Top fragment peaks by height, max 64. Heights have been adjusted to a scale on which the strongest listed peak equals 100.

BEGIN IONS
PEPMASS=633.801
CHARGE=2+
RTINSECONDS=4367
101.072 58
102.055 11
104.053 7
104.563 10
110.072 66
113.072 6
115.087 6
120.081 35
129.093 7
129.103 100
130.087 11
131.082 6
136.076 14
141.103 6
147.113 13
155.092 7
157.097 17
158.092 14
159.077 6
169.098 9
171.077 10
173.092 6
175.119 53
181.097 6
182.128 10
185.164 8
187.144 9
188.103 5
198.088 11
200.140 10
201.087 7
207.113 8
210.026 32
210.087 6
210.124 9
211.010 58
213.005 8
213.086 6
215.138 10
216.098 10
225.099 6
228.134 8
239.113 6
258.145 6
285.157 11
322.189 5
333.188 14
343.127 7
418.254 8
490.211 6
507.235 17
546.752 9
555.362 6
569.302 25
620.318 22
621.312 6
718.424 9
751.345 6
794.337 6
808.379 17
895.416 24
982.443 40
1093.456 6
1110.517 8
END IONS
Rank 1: GVQSSGMLC[+71.0371]SAR
Confidence: 90%
Next best: none
Molecular formula: C49H87N17O18S2; Monoisotopic mass: 1265.5856 Da; Intensity explained: 42%; Bonds covered: 8 of 11; Protein's organism: Bordetella bronchiseptica; Neutral mass: 1265.587 Da; Stretches of unproven order: G1-V2, G6-M7, S10-A11
Assigned peaks: [(101.07, "imm Q"), (104.05, "imm M"), (129.10, "a2"), (157.10, "b2"), (158.09, "y1-NH3"), (175.12, "y1"), (285.16, "b3"), (333.19, "y3"), (490.21, "y4-NH3"), (507.24, "y4"), (546.75, "y10-H2O²⁺"), (620.32, "y5"), (808.38, "y7"), (895.42, "y8"), (982.44, "y9")]

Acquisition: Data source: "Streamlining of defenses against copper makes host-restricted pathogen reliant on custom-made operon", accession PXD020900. The sample analysed here came from Bordetella bronchiseptica. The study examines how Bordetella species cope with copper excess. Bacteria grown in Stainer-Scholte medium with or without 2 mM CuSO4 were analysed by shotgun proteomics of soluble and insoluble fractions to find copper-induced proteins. Sample conditions: material: cells; medium: Stainer-Scholte medium. Peptides were produced with trypsin as the protease. Spectra were acquired on Q Exactive.